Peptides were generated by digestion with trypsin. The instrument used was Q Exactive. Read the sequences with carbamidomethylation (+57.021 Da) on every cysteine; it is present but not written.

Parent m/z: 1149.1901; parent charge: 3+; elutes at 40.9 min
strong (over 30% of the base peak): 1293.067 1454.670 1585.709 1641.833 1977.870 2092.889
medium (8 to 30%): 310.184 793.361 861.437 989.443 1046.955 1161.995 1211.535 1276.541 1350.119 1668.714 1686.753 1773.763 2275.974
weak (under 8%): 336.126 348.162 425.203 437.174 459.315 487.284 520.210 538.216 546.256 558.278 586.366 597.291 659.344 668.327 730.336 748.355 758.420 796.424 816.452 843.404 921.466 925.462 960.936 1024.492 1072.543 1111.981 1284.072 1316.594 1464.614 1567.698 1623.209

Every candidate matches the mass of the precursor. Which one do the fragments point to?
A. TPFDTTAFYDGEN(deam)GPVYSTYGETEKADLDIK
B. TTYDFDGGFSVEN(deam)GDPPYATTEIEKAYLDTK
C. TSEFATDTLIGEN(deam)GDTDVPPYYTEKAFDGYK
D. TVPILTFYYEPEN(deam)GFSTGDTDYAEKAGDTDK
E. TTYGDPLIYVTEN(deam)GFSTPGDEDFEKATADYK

Answer: E

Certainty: 99%
What each peak is:
348.162: b3-H2O
425.203: y3
520.210: b5-H2O
538.216: b5
586.366: int PLIYV
597.291: y5
668.327: y6
730.336: b7-H2O
748.355: b7
793.361: y14++
796.424: y7
861.437: b8
925.462: y8
960.936: y17++
989.443: y18++
1024.492: b9
1046.955: y19++
1072.543: y9
1161.995: y21++
1211.535: y22++
1284.072: y23-H2O++
1293.067: y23++
1316.594: y11
1454.670: y26++
1567.698: y14-H2O
1585.709: y14
1668.714: y15-H2O
1686.753: y15
1773.763: y16
1977.870: y18
2092.889: y19